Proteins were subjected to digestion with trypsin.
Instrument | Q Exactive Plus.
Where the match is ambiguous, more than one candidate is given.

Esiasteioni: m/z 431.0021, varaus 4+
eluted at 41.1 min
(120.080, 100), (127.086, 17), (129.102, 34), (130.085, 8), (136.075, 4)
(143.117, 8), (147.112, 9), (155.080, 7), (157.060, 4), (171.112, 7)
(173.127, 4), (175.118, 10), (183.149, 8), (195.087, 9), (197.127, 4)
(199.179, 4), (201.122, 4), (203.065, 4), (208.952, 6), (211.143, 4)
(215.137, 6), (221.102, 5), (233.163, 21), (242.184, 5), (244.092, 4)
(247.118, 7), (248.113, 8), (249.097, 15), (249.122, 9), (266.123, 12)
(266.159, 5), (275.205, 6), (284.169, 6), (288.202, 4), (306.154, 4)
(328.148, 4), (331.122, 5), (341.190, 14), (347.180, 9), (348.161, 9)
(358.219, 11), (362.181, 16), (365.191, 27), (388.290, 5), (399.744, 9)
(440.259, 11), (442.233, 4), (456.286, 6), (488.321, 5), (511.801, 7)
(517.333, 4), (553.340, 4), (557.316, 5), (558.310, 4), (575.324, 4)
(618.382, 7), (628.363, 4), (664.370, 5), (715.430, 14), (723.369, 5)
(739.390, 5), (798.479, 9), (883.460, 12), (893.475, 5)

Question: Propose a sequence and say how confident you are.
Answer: GPDDKPLLGLPTELKK
Confidence in the match: 99%

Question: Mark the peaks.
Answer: a(2)+ at 127.086; y(1)-H2O+ at 129.102; y(1)-NH3+ at 130.085; y(1)+ at 147.112; b(2)+ at 155.080; b(5)-H2O++ at 248.113; y(2)+ at 275.205; int. PTE at 328.148; y(6)++ at 358.219; b(7)++ at 362.181; y(3)+ at 388.290; y(4)+ at 517.333; y(5)+ at 618.382; y(6)+ at 715.430; b(7)+ at 723.369; b(9)+ at 893.475

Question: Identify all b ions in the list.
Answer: b2, b7 and b9.

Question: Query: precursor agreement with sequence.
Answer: Taking 431.0015 as the calculated m/z, the error equals +1.3 ppm.